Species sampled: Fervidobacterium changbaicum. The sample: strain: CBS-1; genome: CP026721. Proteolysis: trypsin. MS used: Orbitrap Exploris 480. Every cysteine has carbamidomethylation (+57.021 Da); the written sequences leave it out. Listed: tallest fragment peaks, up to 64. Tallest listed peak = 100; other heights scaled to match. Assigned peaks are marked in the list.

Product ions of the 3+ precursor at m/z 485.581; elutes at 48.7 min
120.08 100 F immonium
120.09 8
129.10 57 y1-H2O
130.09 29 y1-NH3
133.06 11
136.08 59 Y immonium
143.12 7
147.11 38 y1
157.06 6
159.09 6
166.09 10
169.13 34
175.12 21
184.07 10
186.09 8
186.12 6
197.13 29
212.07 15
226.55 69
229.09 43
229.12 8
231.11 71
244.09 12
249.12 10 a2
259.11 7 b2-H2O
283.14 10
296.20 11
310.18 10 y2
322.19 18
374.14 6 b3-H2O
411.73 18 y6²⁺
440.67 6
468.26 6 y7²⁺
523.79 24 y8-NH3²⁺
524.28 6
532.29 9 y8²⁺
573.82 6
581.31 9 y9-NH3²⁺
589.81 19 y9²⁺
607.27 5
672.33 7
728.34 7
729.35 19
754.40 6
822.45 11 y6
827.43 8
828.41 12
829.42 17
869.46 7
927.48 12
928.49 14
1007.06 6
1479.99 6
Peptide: EFDQINRELYK (0.99)
Share of listed intensity explained: 43%
Cleavages seen: 6 of 10
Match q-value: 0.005
From protein: ABC transporter ATP-binding protein (CBS1_03220, A0ABX5QUZ8)
Protein's organism: Fervidobacterium changbaicum
Measured neutral mass: 1453.721 Da
Order not shown by the fragments: E1-F2, N6-L9